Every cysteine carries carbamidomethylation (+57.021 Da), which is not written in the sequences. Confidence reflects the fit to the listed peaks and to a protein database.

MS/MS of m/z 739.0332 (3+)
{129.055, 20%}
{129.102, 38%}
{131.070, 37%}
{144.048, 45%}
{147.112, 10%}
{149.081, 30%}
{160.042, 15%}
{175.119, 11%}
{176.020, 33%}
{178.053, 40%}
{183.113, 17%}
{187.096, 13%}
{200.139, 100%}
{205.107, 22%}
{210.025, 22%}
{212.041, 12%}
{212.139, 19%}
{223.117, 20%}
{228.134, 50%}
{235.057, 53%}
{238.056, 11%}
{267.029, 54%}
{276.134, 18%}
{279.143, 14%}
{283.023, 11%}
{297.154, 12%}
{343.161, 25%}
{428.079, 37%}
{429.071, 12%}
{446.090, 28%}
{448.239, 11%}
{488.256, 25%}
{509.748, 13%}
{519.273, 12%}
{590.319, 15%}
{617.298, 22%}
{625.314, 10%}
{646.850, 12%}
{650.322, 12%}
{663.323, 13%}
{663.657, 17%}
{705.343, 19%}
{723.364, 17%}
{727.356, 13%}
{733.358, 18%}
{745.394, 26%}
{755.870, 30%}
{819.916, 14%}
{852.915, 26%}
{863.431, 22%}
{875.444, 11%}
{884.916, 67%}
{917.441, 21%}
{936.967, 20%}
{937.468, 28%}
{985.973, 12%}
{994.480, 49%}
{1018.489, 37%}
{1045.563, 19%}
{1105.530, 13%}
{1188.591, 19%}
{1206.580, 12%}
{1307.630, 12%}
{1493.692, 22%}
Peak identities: 200.139: a2; 228.134: b2; 994.480: y18²⁺; 1018.489: y9; 755.870: y14²⁺; 937.468: y17²⁺ 13C; 745.394: y6; 488.256: y4; 343.161: b3; 863.431: y16²⁺; 1493.692: y14-NH3; 617.298: y5; 917.441: y8; 936.967: y17²⁺; 1188.591: y11; 733.358: parent-NH3³⁺; 663.657: y18³⁺ 13C; 819.916: y15²⁺; 509.748: y9²⁺; 727.356: y13²⁺; 663.323: y18³⁺; 985.973: y18-NH3²⁺; 650.322: y12-NH3²⁺; 175.119: y1
Likeliest peptide: NLDFSKGHQGITGDKEGQQR (confidence 0.99)
Modifications: none; Calculated monoisotopic mass: 2214.0778 Da; Precursor error: +0.0 ppm; Bond coverage: 13 of 19; From protein: Nonsense-mediated mRNA decay factor SMG7 (Smg7, Q5RJH6); Protein positions: 432-451; Species: Mus musculus; Neutral mass: 2214.078 Da; Residues whose order the peaks leave open: N1-L2, H8-Q9, G10-I11, G13-D14, G17-Q19

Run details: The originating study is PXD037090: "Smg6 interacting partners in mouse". The sample analysed here came from Mus musculus. Experimental condition: material: testis lysate; treatment: immunoprecipitation with anti-SMG7. The protease used was trypsin. Instrument used: LTQ Orbitrap Elite. Fragmentation used: HCD.